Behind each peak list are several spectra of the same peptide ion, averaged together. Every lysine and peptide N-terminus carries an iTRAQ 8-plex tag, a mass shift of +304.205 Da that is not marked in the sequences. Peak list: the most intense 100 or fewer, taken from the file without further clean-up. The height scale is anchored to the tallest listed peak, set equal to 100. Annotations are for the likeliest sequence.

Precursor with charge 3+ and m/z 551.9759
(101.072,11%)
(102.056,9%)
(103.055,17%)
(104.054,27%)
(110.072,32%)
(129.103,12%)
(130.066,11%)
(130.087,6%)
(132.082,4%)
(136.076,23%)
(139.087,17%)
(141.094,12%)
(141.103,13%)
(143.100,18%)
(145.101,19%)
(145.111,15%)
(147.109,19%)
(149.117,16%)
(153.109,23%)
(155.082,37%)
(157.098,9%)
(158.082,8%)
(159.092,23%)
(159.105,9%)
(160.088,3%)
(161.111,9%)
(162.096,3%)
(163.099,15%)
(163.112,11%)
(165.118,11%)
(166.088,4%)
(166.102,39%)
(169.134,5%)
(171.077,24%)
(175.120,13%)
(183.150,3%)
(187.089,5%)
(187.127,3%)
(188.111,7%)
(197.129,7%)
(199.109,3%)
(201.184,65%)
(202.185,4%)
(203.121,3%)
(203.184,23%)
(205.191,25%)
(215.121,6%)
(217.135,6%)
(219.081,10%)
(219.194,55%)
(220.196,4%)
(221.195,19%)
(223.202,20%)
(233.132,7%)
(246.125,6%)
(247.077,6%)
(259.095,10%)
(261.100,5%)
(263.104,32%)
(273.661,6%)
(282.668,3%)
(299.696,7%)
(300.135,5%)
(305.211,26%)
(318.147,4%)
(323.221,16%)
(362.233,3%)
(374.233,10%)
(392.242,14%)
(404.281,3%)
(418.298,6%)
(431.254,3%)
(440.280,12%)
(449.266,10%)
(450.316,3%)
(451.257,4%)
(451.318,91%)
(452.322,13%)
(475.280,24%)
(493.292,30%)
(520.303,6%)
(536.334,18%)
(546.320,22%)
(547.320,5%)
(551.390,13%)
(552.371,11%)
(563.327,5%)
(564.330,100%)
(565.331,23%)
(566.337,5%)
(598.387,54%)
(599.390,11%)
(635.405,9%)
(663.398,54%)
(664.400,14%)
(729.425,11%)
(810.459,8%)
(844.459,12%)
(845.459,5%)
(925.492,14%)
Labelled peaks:
- 451.318: y1 +K
- 598.387: y2 +F
- 299.696: y2(2+)
- 729.425: y3 +M
- 844.459: y4 +N[+0.9840]
- 392.242: b1 +S
- 493.292: b2 +T
- 564.330: b3 +A
- 663.398: b4 +V
- 810.459: b5 +F
- 925.492: b6 +N[+0.9840]
- 475.280: b2-18
- 536.334: a3
- 635.405: a4
- 104.054: imm. M
- 305.211: intact tag
- 452.322: y1+i
- 565.331: b3+i
- 566.337: b3+2i
- 599.390: y2+i
- 664.400: b4+i
- 845.459: y4+i
Best candidate: STAVFN[+0.9840]MFK
Confidence: confident, 99%
Theoretical neutral mass: 1652.9057 Da
Explained intensity: 37%
Organism: Escherichia coli

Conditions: Origin (species): Escherichia coli. Acquired with HCD fragmentation.